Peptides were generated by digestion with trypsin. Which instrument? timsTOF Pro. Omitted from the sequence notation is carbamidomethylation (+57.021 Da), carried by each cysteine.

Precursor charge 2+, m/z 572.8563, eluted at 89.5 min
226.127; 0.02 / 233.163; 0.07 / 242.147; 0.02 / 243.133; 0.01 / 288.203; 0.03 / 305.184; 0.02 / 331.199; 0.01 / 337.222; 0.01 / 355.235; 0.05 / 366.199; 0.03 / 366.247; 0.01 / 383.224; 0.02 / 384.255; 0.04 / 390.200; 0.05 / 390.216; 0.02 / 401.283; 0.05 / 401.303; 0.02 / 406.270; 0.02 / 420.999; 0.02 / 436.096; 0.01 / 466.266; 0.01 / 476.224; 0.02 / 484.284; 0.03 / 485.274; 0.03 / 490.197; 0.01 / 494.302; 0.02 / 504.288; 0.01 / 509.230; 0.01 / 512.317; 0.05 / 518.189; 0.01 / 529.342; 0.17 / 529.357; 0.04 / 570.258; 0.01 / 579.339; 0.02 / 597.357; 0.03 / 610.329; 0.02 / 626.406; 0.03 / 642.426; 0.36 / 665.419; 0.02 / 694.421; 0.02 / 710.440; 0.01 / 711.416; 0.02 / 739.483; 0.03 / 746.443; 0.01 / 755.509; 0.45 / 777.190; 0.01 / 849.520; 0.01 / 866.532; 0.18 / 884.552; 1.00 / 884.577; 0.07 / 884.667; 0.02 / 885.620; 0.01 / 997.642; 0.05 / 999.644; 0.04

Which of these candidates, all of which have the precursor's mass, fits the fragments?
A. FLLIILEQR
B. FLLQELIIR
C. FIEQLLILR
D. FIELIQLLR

Answer: D
The number of matched b and y ions is 2 for A, 4 for B, 6 for C and 8 for D.

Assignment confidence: very strong, 99%
Interpreted peaks:
- y2, 288.203
- y3, 401.283
- y4, 529.342
- y5, 642.426
- y6, 755.509
- y7, 884.552
- y8, 997.642
- b3, 390.200
- y3-NH3, 384.255
- y4-NH3, 512.317
- b4-H2O, 485.274
- a2, 233.163
- internal-IQ, 242.147
- internal-IE, 243.133
- internal-LIQ, 355.235